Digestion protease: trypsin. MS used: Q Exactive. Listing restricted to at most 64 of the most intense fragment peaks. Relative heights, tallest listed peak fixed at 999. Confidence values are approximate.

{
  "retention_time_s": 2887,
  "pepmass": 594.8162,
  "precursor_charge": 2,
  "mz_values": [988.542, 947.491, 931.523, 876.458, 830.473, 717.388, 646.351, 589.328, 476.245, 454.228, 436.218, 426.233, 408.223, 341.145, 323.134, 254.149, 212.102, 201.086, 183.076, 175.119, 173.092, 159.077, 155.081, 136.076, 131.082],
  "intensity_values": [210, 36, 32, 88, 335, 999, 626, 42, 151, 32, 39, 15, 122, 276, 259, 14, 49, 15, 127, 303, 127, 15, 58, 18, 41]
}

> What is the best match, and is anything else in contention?
EAGTIAGLSVDR (prob. 99%)

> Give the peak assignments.
131.082 (int(GT-CO)), 159.077 (int(GT)), 173.092 (a2), 175.119 (y1), 183.076 (b2-H2O), 201.086 (b2), 341.145 (b4-H2O), 454.228 (b5-H2O), 476.245 (y4), 589.328 (y5), 646.351 (y6), 717.388 (y7), 830.473 (y8), 931.523 (y9), 988.542 (y10)

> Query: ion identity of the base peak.
m/z 717.388 = y7; the last 7 residues (AGLSVDR), charge 1+.